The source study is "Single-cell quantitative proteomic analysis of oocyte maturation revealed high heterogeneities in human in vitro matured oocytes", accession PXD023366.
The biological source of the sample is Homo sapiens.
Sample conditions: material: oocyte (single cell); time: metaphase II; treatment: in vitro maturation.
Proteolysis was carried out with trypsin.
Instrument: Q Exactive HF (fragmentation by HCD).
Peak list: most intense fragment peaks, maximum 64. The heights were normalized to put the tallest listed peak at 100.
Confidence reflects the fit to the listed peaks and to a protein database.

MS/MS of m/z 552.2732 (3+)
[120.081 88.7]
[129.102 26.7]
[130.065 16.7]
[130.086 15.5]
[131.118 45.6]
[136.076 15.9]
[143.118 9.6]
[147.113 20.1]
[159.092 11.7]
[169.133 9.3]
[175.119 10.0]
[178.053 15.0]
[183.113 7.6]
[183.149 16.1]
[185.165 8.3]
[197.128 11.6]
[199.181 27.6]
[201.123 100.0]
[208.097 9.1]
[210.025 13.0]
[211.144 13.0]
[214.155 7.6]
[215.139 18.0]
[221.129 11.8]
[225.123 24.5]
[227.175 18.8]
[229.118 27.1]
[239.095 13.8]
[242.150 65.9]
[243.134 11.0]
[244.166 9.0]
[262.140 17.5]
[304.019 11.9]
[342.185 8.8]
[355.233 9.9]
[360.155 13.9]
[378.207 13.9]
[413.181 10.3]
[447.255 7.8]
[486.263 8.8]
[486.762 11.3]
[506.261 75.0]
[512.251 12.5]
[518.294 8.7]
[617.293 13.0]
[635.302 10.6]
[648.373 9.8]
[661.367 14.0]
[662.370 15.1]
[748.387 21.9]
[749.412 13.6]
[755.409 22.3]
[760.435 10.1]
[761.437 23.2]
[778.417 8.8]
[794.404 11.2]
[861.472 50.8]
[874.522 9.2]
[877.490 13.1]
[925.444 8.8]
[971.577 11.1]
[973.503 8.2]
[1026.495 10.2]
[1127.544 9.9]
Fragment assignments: 147.11 = y1, 262.14 = y2, 447.26 = y4, 518.29 = y5, 794.40 = y7, 925.44 = y8, 1026.50 = y9, 1127.54 = y10, 229.12 = b2, 129.10 = y1-H2O, 130.09 = y1-NH3, 201.12 = a2, 120.08 = immonium F
Putative peptide: DIDLATTMFEAGKDK
Estimated probability: 99%
PTMs: none
Elemental formula: C71H115N17O26S
Monoisotopic mass: 1653.7920 Da
Error: +3.5 ppm
Share of listed intensity explained: 29%
Cleavages seen: 9 of 14
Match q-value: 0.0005
Source protein: PDZ domain-containing protein GIPC2 (GIPC2, Q8TF65)
Taxon: Homo sapiens
Precursor neutral mass: 1653.798 Da
Residues the ladder does not order: D1-I2, D3-A5, F9-E10, G12-K13